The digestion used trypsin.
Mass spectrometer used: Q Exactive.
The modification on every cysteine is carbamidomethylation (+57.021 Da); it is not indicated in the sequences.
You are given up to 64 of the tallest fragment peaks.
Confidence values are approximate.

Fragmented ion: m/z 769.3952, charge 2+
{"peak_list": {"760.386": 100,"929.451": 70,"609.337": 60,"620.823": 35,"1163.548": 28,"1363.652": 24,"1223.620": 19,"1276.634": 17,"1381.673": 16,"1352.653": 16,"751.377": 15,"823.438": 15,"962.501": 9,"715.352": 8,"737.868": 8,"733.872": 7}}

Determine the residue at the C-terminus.
Arginine (R).

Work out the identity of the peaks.
y5	609.337
y7 +VD	823.438
y10 2+ +NFR	620.823
y12 2+ +PE	733.872
b6	715.352
b8 +VD	929.451
b10 +YA	1163.548
b11 +I	1276.634
b12 +S	1363.652
y8-NH3	962.501
y10-NH3	1223.620
y11-NH3	1352.653
p-H2O 2+	760.386

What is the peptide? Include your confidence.
1) APENFRVDYAISR - 99%

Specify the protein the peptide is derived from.
Ferredoxin--NADP reductase, leaf isozyme 2, chloroplastic (LFNR2, Q8W493), residues 278 to 290; the same sequence is also encoded elsewhere (other genes: 2).

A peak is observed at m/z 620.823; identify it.
m/z 620.823 represents y10 2+, namely the last 10 residues (NFRVDYAISR), charge 2+.

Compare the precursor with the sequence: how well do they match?
The m/z should be 769.3915 in theory, so the error is +4.8 ppm.